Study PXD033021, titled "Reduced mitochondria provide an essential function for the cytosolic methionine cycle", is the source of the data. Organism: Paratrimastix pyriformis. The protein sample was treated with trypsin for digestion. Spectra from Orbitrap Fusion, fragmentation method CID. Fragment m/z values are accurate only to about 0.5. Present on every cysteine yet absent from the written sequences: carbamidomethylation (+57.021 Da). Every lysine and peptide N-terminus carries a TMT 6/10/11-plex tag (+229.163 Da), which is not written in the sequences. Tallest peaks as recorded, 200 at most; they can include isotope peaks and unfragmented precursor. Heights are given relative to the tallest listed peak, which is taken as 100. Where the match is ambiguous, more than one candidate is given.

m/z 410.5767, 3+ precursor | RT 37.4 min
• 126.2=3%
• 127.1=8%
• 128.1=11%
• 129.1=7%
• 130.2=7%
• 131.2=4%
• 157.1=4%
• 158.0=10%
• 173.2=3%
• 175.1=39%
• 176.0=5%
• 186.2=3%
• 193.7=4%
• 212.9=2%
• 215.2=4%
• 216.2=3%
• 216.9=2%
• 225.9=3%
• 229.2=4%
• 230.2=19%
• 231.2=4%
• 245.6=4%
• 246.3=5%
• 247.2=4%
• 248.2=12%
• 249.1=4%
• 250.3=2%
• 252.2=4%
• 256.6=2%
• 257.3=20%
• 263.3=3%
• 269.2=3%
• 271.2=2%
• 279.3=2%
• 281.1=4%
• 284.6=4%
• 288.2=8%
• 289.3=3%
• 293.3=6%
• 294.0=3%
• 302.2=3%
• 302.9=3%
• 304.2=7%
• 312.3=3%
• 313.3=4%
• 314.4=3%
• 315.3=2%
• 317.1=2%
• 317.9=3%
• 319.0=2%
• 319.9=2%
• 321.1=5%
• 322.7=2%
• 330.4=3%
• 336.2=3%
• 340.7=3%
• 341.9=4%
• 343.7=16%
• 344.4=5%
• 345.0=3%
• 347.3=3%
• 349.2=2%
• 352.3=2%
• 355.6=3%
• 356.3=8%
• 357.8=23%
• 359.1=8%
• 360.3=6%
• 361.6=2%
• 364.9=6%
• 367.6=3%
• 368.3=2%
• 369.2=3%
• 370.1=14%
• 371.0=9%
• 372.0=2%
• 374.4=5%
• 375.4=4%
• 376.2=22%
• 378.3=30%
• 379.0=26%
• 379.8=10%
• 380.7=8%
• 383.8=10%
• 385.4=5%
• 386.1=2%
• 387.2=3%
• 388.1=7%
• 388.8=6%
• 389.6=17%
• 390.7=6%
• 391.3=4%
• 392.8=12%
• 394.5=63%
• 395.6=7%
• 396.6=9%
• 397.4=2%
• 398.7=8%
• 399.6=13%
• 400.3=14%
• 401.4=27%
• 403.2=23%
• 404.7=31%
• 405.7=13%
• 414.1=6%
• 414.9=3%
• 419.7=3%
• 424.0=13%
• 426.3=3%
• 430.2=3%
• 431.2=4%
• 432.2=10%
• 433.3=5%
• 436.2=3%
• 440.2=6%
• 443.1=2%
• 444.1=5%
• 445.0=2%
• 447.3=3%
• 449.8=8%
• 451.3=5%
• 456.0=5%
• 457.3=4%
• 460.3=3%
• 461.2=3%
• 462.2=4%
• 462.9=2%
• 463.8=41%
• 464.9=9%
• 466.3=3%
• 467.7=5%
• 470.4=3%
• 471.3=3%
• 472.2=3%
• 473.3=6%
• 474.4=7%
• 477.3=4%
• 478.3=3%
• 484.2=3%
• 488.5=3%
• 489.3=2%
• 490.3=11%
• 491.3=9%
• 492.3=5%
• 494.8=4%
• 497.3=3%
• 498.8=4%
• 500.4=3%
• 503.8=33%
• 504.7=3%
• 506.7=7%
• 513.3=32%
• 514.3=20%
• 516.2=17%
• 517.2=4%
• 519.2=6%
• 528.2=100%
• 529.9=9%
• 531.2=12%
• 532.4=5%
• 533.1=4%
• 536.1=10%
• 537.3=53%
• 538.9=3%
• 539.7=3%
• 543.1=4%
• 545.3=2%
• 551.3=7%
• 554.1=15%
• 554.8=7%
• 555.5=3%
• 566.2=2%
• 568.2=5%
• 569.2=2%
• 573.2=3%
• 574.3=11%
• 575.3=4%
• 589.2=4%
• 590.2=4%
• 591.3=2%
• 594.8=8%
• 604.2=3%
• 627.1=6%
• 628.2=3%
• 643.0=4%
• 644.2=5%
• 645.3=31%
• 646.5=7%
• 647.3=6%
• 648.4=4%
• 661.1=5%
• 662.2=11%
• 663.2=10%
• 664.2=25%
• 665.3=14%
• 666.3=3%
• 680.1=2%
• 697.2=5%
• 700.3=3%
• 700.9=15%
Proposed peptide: RAQELVER
Estimated probability: 99%
PTMs: only the fixed ones; Molecular formula: C49[13C]4H93N16[15N]O16; Calculated mass: 1228.7091 Da; Precursor mass error: -0.7 ppm; Backbone bonds with an ion: 5 of 7; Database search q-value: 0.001; Taxon: Paratrimastix pyriformis; Measured neutral mass: 1228.708 Da; Stretches of unproven order: R1-Q3
Assigned peaks: y1-NH3+ 158.0, y1+ 175.1, b4++ 357.8, y3+ 403.2, parent-H2O+++ 404.7, b6++ 463.8, y4+ 516.2, y4+ 13C 517.2, b7++ 528.2, y5+ 645.3